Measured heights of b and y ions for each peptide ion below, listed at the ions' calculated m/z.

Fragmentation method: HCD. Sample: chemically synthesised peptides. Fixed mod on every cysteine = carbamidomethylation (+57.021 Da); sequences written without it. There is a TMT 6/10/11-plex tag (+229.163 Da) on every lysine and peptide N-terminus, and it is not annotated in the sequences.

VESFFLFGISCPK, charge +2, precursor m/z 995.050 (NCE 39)
329.239  30 b1
376.276  16 y1
458.281  35 b2
473.328  100 y2
545.313  35 b3
633.359  17 y3
692.382  45 b4
720.391  43 y4
833.475  8 y5
839.450  60 b5
890.497  27 y6
952.534  43 b6
1037.565  22 y7
1099.603  14 b7
1150.649  12 y8
1156.624  26 b8
1269.708  9 b9
1297.718  8 y9
1356.740  8 b10
1444.786  4 y10
1516.771  4 b11

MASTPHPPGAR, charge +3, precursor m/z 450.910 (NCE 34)
175.119  8 y1
200.619  6 y4++
249.145  33 y5++
303.178  3 y3
317.675  1 y6++
361.211  4 b1
366.201  3 y7++
400.230  41 y4
427.723  9 b6++
432.248  6 b2
497.283  100 y5
519.280  15 b3
553.287  1 b9++
620.328  73 b4
634.342  7 y6
731.395  3 y7
854.439  7 b6

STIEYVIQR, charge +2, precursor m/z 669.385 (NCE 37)
175.119  44 y1
303.178  5 y2
317.202  13 b1
416.262  8 y3
418.250  17 b2
515.330  7 y4
531.334  15 b3
660.377  100 b4
678.393  31 y5
807.436  16 y6
823.440  96 b5
920.520  14 y7
922.508  71 b6
1021.568  20 y8
1035.592  18 b7
1163.651  13 b8